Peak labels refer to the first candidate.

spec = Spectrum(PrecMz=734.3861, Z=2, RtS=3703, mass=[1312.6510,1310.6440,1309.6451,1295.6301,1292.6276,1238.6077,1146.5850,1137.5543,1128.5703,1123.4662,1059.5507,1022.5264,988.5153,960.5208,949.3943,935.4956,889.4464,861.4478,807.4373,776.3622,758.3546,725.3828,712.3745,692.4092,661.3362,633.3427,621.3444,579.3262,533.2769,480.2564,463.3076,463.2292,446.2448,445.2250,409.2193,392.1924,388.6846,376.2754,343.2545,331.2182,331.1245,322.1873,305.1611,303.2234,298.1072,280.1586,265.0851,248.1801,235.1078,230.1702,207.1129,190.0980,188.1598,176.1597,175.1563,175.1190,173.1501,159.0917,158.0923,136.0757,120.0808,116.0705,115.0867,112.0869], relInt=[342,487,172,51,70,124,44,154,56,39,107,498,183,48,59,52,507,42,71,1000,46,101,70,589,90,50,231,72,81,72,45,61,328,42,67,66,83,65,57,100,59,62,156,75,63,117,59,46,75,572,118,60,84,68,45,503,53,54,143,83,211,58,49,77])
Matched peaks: {"b5": 776.3622, "y6": 692.4092, "intact tag": 230.1702, "b6": 889.4464, "y1": 175.1190, "y9": 1022.5264, "b2": 446.2448, "imm(F)": 120.0808, "b7": 988.5153, "y2-NH3": 305.1611, "y10": 1137.5543, "y1-NH3": 158.0923, "internal SF-CO": 207.1129, "b8": 1059.5507, "precursor-H2O 2+": 725.3828, "b1": 331.2182, "b4": 661.3362, "b3": 533.2769, "imm(R-NH3)": 112.0869, "internal SF": 235.1078, "a1": 303.2234, "y4": 480.2564, "y5": 579.3262, "y7": 807.4373, "y3": 409.2193, "y3-NH3": 392.1924, "y2": 322.1873, "y4-NH3": 463.2292, "internal DSQ": 331.1245, "b9-H2O": 1128.5703, "y8": 935.4956, "a4": 633.3427, "a7": 960.5208, "b5-H2O": 758.3546, "b9": 1146.5850, "a6": 861.4478}
Top candidate: [+229.1629]-TDSQDLVASFR
Reliability: 99%
Modifications: a TMT 6/10/11-plex tag on the N-terminus; Molecular formula: C60[13C]4H103N16[15N]O22; Calculated monoisotopic mass: 1466.7568 Da; Bond coverage: 10 of 10; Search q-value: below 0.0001; Protein's organism: Homo sapiens

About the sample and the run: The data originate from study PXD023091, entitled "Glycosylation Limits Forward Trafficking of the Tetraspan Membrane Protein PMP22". The specimen is from Homo sapiens. Sample conditions: strain: HEK293; material: cell lysate; treatment: anti-myc co-immunoprecipitation (PMP22 bait); extract: anti-myc immunoprecipitate; method: TMT 6-plex, MudPIT LC-MS/MS. Proteins were digested with trypsin. Fragmentation type: HCD.